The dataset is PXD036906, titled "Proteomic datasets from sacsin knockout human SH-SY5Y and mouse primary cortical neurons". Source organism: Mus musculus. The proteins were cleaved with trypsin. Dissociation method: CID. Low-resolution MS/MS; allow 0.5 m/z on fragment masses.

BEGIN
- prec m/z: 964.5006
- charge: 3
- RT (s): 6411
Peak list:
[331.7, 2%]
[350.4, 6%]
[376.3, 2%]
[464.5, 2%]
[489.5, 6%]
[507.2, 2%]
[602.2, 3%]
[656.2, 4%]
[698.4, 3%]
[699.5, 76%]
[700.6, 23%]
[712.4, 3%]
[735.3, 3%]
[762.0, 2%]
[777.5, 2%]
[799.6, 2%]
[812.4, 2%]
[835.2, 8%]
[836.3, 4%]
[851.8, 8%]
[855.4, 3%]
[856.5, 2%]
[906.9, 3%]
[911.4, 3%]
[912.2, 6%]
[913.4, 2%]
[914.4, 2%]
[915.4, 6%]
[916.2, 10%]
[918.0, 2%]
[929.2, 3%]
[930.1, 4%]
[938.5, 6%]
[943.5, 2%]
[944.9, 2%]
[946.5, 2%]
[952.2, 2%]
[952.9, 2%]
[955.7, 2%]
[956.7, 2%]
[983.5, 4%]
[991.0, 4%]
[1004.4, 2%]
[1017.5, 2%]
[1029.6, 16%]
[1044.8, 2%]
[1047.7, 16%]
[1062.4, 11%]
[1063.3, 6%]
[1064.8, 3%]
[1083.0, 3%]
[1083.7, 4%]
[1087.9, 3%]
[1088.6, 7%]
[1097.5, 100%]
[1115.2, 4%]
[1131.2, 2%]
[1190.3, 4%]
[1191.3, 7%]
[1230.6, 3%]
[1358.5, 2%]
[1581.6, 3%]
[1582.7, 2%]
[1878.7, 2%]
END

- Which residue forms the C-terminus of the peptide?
  That is lysine (K).

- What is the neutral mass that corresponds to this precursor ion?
  The m/z less the proton mass (1.00728), all multiplied by 3, is 2890.480 Da.

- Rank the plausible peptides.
  VEPYSSTAQVQFDEPEATGGVPILK[+229.1629], very strong

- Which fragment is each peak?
  350.4,y4(2+)
376.3,y1
602.2,y3
699.5,y4
700.6,y4 iso1
835.2,b8
836.3,b8 iso1
851.8,y14(2+)
855.4,y6
856.5,y6 iso1
915.4,y15(2+)
1029.6,y17(2+)
1047.7,b20(2+)
1062.4,b10
1063.3,b10 iso1
1064.8,y18(2+)
1087.9,b21-H2O(2+)
1097.5,b21(2+)
1115.2,y19(2+)
1190.3,b11
1581.6,b14
1582.7,b14 iso1
1878.7,b17

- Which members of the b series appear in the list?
  b8, b10, b11, b14, b17, b20 and b21.

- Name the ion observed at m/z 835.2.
  m/z 835.2 is identified as b8, representing the first 8 residues (VEPYSSTA), charge 1+.